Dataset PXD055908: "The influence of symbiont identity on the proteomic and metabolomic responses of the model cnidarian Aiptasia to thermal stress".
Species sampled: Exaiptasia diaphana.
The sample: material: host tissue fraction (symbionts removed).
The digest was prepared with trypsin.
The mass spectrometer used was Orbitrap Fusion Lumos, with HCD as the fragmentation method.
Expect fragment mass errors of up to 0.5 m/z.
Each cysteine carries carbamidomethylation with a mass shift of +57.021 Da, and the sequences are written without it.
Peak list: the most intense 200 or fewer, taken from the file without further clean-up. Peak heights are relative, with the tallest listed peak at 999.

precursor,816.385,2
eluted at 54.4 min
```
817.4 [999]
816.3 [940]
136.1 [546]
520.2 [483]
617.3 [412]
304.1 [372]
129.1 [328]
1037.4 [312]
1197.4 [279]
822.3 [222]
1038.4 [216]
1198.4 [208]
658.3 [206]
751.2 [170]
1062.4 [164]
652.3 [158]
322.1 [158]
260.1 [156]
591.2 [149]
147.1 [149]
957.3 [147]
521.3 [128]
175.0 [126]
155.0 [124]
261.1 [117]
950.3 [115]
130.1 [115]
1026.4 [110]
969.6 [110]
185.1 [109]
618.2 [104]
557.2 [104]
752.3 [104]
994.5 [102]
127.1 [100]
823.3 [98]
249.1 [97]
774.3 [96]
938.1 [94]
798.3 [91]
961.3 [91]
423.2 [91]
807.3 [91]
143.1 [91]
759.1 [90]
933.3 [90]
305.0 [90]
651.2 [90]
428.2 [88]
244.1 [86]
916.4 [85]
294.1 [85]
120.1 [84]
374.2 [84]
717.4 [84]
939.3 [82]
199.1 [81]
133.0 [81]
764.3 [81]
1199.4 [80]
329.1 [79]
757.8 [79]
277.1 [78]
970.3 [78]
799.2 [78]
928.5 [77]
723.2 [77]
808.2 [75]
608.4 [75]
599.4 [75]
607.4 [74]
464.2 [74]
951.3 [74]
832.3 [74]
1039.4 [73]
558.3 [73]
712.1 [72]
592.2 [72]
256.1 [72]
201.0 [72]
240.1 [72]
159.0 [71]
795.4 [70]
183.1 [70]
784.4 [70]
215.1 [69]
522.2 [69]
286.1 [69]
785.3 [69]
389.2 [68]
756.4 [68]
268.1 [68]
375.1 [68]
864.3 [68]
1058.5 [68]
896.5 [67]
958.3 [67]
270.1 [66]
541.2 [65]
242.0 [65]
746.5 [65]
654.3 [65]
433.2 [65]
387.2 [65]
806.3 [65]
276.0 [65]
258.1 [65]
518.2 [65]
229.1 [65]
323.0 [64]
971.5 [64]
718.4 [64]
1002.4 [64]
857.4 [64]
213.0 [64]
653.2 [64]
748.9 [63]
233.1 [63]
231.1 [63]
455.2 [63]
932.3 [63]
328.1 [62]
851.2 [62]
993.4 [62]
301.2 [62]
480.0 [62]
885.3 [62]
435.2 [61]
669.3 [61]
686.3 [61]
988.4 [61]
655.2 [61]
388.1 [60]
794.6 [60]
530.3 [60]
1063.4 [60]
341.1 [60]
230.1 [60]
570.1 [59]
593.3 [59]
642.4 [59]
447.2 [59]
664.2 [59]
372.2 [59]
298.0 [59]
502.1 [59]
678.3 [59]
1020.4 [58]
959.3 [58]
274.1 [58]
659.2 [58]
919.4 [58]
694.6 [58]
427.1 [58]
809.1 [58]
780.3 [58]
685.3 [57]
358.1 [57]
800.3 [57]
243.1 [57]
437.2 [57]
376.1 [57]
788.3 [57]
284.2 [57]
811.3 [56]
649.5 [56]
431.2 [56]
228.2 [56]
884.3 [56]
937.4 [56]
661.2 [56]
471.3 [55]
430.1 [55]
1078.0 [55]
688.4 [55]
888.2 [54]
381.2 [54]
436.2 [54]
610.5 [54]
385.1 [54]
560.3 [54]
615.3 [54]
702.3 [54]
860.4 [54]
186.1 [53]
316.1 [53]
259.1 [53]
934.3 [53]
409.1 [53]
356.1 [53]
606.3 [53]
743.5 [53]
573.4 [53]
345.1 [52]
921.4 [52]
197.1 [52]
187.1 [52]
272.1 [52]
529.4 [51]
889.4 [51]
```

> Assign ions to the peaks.
y1+ (147.1) | y2+ (260.1) | y3+ (423.2) | y4+ (520.2) | y5+ (591.2) | y6+ (751.2) | y7+ (822.3) | y8+ (950.3) | y9+ (1037.4) | y10+ (1197.4) | b2+ (159.0) | b3+ (322.1) | b4+ (435.2) | y1-H2O+ (129.1) | b3-H2O+ (304.1) | b6-H2O+ (664.2) | prec-H2O++ (807.3) | immonium Y (136.1) | y4+ iso1 (521.3) | y5+ iso1 (592.2) | y6+ iso1 (752.3) | y7+ iso1 (823.3) | y8+ iso1 (951.3) | y9+ iso1 (1038.4) | y10+ iso1 (1198.4)

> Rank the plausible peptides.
{"GTYLCSQACAPYLK": "99%"}